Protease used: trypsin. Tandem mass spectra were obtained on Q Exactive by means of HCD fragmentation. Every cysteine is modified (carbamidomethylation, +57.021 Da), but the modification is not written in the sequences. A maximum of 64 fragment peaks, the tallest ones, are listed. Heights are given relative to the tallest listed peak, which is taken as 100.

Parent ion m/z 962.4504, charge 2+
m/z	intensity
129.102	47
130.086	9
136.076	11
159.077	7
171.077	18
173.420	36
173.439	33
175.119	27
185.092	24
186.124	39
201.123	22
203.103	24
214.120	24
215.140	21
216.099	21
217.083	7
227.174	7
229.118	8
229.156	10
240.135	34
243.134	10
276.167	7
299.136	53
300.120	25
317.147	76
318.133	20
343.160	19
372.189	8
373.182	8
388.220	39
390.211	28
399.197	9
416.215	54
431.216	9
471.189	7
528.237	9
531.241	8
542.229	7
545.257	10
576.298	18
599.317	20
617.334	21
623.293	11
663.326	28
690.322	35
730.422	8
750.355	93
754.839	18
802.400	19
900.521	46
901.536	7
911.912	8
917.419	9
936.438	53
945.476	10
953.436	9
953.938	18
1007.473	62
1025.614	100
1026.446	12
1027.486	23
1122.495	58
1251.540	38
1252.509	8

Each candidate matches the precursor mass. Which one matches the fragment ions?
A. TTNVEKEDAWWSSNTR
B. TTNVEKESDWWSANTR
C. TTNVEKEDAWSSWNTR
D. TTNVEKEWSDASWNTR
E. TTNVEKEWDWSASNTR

Result: C, TTNVEKEDAWSSWNTR.

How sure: secure
Assignments:
m/z 175.119: y1
m/z 276.167: y2
m/z 390.211: y3
m/z 576.298: y4
m/z 663.326: y5
m/z 750.355: y6
m/z 936.438: y7
m/z 1007.473: y8
m/z 1122.495: y9
m/z 1251.540: y10
m/z 690.322: y11++
m/z 754.839: y12++
m/z 911.912: y15++
m/z 203.103: b2
m/z 317.147: b3
m/z 416.215: b4
m/z 545.257: b5
m/z 802.400: b7
m/z 917.419: b8
m/z 373.182: y3-NH3
m/z 185.092: b2-H2O
m/z 299.136: b3-H2O
m/z 300.120: b3-NH3
m/z 528.237: b5-NH3
m/z 388.220: a4
m/z 953.436: precursor-H2O++
m/z 953.938: precursor-NH3++
m/z 186.124: int NV-CO
m/z 201.123: int VE-CO
m/z 214.120: int NV
m/z 216.099: int TN
m/z 229.118: int VE
m/z 343.160: int NVE